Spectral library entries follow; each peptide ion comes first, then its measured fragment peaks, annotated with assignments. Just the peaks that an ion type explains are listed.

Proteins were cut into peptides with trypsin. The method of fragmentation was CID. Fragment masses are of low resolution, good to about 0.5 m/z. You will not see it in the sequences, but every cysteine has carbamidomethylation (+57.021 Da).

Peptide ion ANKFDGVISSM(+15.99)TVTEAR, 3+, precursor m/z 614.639
246.2 18 y2
375.2 23 y3
423.3 14 b8 2+
455.8 12 y8 2+
476.3 96 y4
477.4 15 y4 isotope
499.4 32 y9 2+
501.4 9 b10-H2O 2+
546.9 58 y10-H2O 2+ or y15-H2O 3+
556.0 51 y10 2+
575.4 55 y5
583.9 13 b11 2+
634.6 13 b12 2+
675.1 19 b13-H2O 2+
676.4 59 y6
677.4 17 y6 isotope
684.0 21 b13 2+
715.4 14 b7-NH3
732.4 100 b7
733.5 32 b7 isotope
823.3 29 y7
834.6 9 b16 2+
845.6 63 b8
846.6 21 b8 isotope
910.5 16 y8
932.6 15 b9
997.5 28 y9
998.6 12 y9 isotope
Assignment confidence: near certain